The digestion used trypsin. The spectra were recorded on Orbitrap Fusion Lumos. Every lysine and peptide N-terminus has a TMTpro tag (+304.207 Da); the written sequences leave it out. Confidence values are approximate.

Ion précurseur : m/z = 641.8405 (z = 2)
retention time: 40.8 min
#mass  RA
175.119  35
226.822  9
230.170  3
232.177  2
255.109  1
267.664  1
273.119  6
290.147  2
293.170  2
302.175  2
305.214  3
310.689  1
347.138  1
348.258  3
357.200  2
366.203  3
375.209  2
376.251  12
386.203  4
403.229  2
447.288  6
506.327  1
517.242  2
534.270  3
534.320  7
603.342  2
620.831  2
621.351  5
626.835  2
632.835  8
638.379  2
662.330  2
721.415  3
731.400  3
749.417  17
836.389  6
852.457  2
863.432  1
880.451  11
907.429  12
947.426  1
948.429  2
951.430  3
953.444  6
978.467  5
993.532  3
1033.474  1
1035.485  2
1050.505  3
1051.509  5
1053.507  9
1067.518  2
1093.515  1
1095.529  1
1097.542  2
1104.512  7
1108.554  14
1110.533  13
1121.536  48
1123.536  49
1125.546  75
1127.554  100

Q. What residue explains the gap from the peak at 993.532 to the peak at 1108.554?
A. Spacing 115.022 -> aspartate (D), residue mass 115.027.

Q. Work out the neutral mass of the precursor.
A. 1281.666 Da, which is the difference m/z − 1.00728 multiplied by 2.

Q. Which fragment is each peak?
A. 175.119 y_1; 290.147 y_2; 403.229 y_3; 534.270 y_4; 662.330 y_5; 836.389 y_7; 907.429 y_8; 376.251 b_1; 447.288 b_2; 534.320 b_3; 621.351 b_4; 749.417 b_5; 880.451 b_6; 993.532 b_7; 1108.554 b_8; 273.119 y_2-NH3; 386.203 y_3-NH3; 517.242 y_4-NH3; 603.342 b_4-H2O; 731.400 b_5-H2O; 863.432 b_6-NH3; 348.258 a_1; 506.327 a_3; 721.415 a_5; 852.457 a_6; 632.835 parent-H2O++; 347.138 SQM internal; 305.214 tag ion

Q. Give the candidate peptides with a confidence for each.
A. AASSQMLDR (confident)

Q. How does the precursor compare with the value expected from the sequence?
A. The theoretical m/z is 641.8409, which gives an error of -0.6 ppm.

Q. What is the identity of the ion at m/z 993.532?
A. The peak at m/z 993.532 is the ion b_7, which here means the first 7 residues (AASSQML), charge 1+.

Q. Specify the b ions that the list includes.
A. b1, b2, b3, b4, b5, b6, b7 and b8.

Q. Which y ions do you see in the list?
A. y1, y2, y3, y4, y5, y7 and y8.